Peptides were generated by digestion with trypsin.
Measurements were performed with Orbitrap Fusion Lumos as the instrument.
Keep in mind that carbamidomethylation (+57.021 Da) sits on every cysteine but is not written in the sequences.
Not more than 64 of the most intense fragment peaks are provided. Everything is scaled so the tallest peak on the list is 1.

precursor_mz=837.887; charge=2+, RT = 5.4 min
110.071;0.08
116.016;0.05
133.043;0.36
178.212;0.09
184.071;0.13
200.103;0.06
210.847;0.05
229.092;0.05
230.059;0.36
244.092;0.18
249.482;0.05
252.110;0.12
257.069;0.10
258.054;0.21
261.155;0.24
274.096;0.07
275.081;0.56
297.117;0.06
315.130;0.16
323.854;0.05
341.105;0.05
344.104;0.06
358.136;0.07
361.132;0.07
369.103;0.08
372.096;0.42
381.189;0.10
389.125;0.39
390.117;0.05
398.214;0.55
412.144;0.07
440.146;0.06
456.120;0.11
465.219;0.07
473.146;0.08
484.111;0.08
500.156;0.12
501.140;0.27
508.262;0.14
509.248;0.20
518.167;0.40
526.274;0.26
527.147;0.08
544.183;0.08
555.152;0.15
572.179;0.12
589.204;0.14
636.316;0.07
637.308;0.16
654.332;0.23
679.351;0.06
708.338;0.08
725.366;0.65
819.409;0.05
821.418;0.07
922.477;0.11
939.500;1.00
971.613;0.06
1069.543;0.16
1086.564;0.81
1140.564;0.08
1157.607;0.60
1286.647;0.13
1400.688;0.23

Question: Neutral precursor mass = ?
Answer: In daltons, 1673.759, from (m/z − 1.00728) × 2.

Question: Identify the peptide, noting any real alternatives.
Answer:
1. CNNEAFTLAQQHNK [0.99]

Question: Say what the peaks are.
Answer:
mz,ion
939.500,y8
1086.564,y9
725.366,y6
1157.607,y10
275.081,b2
398.214,y3
372.096,b3-NH3
518.167,b4
389.125,b3
133.043,a1
501.140,b4-NH3
526.274,y4
261.155,y2
654.332,y5
1400.688,y12
258.054,b2-NH3
509.248,y4-NH3
244.092,NE internal
637.308,y5-NH3
315.130,NEA internal
1069.543,y9-NH3
508.262,y4-H2O
589.204,b5
1286.647,y11
572.179,b5-NH3
500.156,b4-H2O
252.110,HN internal
922.477,y8-NH3
257.069,b2-H2O
381.189,y3-NH3
110.071,immonium H
708.338,y6-NH3
465.219,AQQH internal
358.136,NNE internal
821.418,y7-NH3
361.132,a3
200.103,AQ internal
297.117,NEA-H2O internal
229.092,NN internal

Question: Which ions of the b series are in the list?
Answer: b2, b3, b4 and b5.

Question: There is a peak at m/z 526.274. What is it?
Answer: Identity of m/z 526.274: y4 - the last 4 residues (QHNK), charge 1+.

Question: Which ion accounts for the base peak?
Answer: The ion y8 accounts for m/z 939.500: the last 8 residues (TLAQQHNK), charge 1+.